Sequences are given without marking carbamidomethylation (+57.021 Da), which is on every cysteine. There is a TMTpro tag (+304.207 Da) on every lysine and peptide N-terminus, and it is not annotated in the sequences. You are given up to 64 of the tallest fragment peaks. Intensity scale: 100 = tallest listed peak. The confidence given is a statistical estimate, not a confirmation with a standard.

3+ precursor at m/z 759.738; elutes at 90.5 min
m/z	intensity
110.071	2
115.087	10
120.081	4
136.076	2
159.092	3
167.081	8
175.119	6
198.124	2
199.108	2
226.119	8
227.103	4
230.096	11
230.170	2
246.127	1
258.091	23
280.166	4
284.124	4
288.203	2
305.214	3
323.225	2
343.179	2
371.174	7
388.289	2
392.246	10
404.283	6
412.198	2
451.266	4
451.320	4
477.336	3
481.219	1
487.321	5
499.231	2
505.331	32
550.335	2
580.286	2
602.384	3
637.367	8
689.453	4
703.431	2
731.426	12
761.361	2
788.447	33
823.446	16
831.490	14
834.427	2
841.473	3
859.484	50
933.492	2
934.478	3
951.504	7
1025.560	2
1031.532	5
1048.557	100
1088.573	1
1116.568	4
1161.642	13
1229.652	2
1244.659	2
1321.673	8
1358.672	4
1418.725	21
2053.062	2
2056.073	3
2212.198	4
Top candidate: SLPEGAPCLPQWSVYIR
Match confidence: 99%
Also possible: none
Modifications: only the fixed ones
Formula: C98[13C]7H162N24[15N]2O28S
Matched intensity: 86%
Marked peaks:
136.076 Y immonium
159.092 W immonium
175.119 y1
198.124 internal PQ-CO
199.108 internal PE-CO
226.119 internal PQ
227.103 internal PE
230.096 internal PC-CO
258.091 internal PC
284.124 internal PEG
288.203 y2
305.214 whole tag
371.174 internal PCL
392.246 b1
412.198 internal PQW
451.266 y3
477.336 a2
487.321 b2-H2O
499.231 internal CLPQ
505.331 b2
550.335 y4
602.384 b3
637.367 y5
703.431 a4
731.426 b4
761.361 internal PQWSVY
788.447 b5
823.446 y6
831.490 a6
841.473 b6-H2O
859.484 b6
933.492 y7-H2O
934.478 y7-NH3
951.504 y7
1031.532 y8-NH3
1048.557 y8
1088.573 a8
1116.568 b8
1161.642 y9
1229.652 b9
1321.673 y10
1418.725 y11

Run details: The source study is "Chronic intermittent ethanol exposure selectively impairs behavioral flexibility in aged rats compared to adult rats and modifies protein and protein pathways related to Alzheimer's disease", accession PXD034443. Species sampled: Rattus norvegicus. Experimental condition: material: hippocampus; time: aged (70 weeks old at start); tmt mix: ethanol gavage and water gavage rats; fraction: 9. Protein digestion was performed with trypsin. For these measurements the instrument was Q Exactive HF.